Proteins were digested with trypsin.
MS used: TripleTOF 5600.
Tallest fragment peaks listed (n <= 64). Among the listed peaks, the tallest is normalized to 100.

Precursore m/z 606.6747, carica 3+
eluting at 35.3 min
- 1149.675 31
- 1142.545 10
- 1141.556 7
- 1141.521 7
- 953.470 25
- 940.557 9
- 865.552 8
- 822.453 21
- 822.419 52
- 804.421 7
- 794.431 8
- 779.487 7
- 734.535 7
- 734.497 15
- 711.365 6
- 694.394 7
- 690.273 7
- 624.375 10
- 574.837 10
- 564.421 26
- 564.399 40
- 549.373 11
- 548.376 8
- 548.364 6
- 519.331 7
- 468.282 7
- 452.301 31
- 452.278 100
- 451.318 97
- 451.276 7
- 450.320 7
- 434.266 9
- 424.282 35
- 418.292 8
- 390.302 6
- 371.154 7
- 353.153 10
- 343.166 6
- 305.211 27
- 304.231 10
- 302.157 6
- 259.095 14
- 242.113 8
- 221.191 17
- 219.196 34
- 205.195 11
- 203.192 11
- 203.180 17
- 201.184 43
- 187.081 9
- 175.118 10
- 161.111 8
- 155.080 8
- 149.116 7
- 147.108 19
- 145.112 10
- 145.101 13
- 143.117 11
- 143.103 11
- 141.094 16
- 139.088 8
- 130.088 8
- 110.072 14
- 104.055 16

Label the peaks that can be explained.
immonium M (104.055), internal-PGS (242.113), tag ion (305.211), internal-PGSE (371.154), a1 (424.282), y1 (451.318), b1 (452.278), y2 (564.399), y4 (734.497), a5 (794.431), b5-H2O (804.421), b5 (822.419), y5 (865.552), b6 (953.470), b8 (1141.521)

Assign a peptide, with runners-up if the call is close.
1) (itraq8)-FPGSEMMGIIK(itraq8), 99%

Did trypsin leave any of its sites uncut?
No, none.

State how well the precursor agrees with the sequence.
The expected m/z is 606.6753, making the error -1.0 ppm.

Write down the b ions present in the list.
b1, b5, b6 and b8.

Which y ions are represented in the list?
y1, y2, y4 and y5.